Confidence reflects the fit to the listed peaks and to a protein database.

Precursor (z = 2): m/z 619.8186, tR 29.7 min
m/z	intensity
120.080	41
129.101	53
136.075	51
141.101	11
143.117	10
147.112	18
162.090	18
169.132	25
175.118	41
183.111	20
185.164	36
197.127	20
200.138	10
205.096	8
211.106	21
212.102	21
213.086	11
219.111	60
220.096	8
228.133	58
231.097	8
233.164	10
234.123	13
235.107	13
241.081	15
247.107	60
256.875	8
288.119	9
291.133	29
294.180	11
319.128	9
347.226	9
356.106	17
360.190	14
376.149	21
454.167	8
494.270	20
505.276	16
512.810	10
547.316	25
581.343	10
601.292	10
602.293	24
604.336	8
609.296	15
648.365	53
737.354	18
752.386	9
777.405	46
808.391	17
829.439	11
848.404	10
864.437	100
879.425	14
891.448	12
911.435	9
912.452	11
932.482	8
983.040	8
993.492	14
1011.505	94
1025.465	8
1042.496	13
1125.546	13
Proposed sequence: LNFSETSTIAR, probability 0.99
Chemical formula: C53H87N15O19 | Calculated monoisotopic mass: 1237.6303 Da | Precursor mass error: -6.1 ppm | Matched intensity: 36% | Bond coverage: 7 of 10 | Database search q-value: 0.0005 | Source protein: Threonylcarbamoyladenosine tRNA methylthiotransferase MtaB (Fjoh_5039, A5F9T5) | Protein positions: 16-26
Fragment matches:
y8	864.437
y9	1011.505
b2	228.133
y6	648.365
y7	777.405
imm(F)	120.080
y1	175.118
y5	547.316
b2-NH3	211.106
y10	1125.546
a2	200.138

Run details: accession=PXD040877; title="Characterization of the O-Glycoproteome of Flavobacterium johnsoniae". The sample derives from Flavobacterium johnsoniae UW101. Sample conditions: strain: UW101; material: soluble fraction; extract: SDS-PAGE gel bands, trypsin digest. Proteins were digested with trypsin. Instrument used: Orbitrap Fusion Lumos.